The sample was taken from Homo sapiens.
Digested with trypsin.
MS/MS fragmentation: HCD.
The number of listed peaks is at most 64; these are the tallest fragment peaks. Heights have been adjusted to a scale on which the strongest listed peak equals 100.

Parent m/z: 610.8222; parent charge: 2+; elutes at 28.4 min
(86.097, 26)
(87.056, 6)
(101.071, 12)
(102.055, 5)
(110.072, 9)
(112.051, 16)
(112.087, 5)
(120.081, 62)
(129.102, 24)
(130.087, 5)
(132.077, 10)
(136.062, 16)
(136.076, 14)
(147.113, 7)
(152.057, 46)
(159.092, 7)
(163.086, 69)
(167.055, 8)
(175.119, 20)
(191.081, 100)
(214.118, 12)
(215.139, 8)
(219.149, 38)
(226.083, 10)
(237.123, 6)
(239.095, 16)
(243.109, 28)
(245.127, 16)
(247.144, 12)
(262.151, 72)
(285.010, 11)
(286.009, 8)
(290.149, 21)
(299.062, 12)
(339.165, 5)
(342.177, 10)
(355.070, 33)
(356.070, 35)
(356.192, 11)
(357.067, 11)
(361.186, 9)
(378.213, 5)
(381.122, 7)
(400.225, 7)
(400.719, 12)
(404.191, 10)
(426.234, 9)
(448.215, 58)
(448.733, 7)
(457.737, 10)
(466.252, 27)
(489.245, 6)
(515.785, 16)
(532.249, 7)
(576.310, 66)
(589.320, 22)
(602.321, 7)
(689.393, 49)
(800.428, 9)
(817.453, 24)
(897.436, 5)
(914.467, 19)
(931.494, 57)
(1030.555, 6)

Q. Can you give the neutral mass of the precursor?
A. 1219.630 Da, the result of (m/z minus 1.00728) times 2.

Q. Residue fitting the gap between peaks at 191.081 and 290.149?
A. Observed 99.068, residue mass 99.068, matched to valine (V).

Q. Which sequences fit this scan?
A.
- [Carbamyl]-FVNQLKGESR (99%)

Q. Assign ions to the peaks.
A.
86.097 → immonium L/I
87.056 → immonium N
101.071 → immonium Q
102.055 → immonium E
112.087 → immonium R-NH3
120.081 → immonium F
163.086 → a1
175.119 → y1
191.081 → b1
214.118 → internal VN
243.109 → internal NQ
245.127 → y2-NH3
262.151 → y2
290.149 → b2
342.177 → internal VNQ
356.192 → internal NQL
378.213 → b6-H2O++
400.225 → y7-H2O++
400.719 → y7-NH3++
404.191 → b3
448.215 → y4
457.737 → y8-NH3++
466.252 → y8++
515.785 → y9++
532.249 → b4
576.310 → y5
689.393 → y6
800.428 → y7-NH3
817.453 → y7
914.467 → y8-NH3
931.494 → y8
1030.555 → y9

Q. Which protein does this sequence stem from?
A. MICOS complex subunit MIC60 (IMMT, Q16891), residues 709 to 718.

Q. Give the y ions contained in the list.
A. y1, y2, y4, y5, y6, y7, y8 and y9.

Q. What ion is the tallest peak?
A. m/z 191.081: b1, the first residue (F), charge 1+.

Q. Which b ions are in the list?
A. b1, b2, b3 and b4.